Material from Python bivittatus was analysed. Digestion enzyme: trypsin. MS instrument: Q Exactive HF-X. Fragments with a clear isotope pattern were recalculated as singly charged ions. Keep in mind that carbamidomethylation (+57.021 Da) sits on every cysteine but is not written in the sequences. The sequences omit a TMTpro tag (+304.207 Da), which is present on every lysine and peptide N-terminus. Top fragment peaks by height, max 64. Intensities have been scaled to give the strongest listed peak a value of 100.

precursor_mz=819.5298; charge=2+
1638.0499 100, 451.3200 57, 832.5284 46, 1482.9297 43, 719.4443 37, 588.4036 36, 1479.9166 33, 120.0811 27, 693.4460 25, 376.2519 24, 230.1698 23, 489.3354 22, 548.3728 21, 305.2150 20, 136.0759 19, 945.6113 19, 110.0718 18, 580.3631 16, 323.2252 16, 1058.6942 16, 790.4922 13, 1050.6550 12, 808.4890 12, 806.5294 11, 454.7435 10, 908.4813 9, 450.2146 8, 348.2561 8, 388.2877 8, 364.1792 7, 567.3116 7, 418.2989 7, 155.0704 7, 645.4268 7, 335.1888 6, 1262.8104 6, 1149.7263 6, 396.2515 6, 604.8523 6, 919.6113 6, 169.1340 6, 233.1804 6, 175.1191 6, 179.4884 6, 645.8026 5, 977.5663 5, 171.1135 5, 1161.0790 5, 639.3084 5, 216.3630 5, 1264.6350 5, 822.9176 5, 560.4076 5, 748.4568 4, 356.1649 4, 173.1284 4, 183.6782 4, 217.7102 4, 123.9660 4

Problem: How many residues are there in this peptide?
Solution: Its length is 9 residues.

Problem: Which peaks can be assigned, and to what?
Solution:
- y1, 451.3200
- y2, 580.3631
- y3, 693.4460
- y4, 806.5294
- y5, 919.6113
- y6, 1050.6550
- y7, 1149.7263
- y8, 1262.8104
- b1, 376.2519
- b2, 489.3354
- b3, 588.4036
- b4, 719.4443
- b5, 832.5284
- b6, 945.6113
- b7, 1058.6942
- a1, 348.2561
- a3, 560.4076
- prec, 1638.0499
- tag ion, 305.2150

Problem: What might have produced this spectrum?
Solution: ALVMLILEK, probability 99%

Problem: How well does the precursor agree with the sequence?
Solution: The calculated m/z is 819.5296, so the error is +0.2 ppm.